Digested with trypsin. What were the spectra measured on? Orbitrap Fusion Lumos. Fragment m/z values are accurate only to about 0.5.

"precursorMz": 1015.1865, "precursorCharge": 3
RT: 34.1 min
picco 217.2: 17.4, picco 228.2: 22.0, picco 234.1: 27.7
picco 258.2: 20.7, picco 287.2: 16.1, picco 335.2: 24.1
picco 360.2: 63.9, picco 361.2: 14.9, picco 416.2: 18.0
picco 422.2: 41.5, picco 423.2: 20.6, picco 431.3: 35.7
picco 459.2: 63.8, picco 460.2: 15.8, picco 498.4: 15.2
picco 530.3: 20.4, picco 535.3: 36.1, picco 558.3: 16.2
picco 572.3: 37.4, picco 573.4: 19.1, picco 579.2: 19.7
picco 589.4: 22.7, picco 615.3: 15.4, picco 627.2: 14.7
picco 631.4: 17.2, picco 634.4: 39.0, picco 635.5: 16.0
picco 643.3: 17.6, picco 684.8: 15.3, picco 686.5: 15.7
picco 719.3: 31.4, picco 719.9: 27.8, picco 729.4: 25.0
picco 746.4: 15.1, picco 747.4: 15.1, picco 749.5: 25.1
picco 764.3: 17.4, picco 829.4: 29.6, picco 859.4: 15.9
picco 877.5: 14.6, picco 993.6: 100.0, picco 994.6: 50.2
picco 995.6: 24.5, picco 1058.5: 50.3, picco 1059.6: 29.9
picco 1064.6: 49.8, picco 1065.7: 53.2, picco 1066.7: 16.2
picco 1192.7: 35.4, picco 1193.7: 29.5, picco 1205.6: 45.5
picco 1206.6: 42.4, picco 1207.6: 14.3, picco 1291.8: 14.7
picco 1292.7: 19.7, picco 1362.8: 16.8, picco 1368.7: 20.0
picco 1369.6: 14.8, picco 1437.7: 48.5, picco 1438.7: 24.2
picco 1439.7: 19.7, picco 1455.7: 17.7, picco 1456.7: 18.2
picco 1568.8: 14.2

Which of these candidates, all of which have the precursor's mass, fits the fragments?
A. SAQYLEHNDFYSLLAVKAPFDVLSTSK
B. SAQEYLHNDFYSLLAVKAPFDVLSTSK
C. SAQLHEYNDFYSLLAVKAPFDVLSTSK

It is B, SAQEYLHNDFYSLLAVKAPFDVLSTSK.

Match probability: 99%
Fragment assignments: [(217.2, "y2-NH3"), (234.1, "y2"), (287.2, "b3"), (335.2, "y3"), (416.2, "b4"), (422.2, "y4"), (535.3, "y5"), (579.2, "b5"), (634.4, "y6"), (635.5, "y6 M+1"), (684.8, "b11^2"), (729.4, "y14-H2O^2"), (749.5, "y7"), (829.4, "b7"), (993.6, "y9 or y18^2"), (1058.5, "b9"), (1059.6, "b9 M+1"), (1064.6, "y10"), (1065.7, "b19-H2O^2"), (1192.7, "y11"), (1193.7, "y11 M+1"), (1205.6, "b10"), (1206.6, "b10 M+1"), (1291.8, "y12"), (1362.8, "y13"), (1368.7, "b11"), (1369.6, "b11 M+1"), (1437.7, "b12-H2O"), (1438.7, "b12-H2O M+1"), (1455.7, "b12"), (1456.7, "b12 M+1"), (1568.8, "b13")]